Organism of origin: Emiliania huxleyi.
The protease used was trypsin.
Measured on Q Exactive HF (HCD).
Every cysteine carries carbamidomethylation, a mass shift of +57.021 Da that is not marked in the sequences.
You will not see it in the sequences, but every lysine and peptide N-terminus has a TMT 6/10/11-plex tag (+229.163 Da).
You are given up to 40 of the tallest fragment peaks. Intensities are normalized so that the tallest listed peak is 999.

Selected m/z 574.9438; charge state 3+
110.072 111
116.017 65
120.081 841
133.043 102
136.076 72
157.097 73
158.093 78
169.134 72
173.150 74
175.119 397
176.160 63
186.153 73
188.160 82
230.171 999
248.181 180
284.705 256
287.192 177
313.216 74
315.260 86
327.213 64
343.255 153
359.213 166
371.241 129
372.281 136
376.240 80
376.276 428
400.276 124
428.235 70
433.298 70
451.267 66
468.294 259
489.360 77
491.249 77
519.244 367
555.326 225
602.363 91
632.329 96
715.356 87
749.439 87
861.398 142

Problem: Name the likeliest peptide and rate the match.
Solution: ECLNDFCSPPVR 99%

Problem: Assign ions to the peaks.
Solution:
| m/z | ion |
|---|---|
| 120.081 | imm(F) |
| 133.043 | imm(C(cam)) |
| 158.093 | y1-NH3+ |
| 175.119 | y1+ |
| 230.171 | whole tag |
| 359.213 | b1+ |
| 371.241 | y3+ |
| 451.267 | y4-NH3+ |
| 468.294 | y4+ |
| 491.249 | a2+ |
| 519.244 | b2+ |
| 555.326 | y5+ |
| 632.329 | b3+ |
| 715.356 | y6+ |
| 861.398 | b5+ |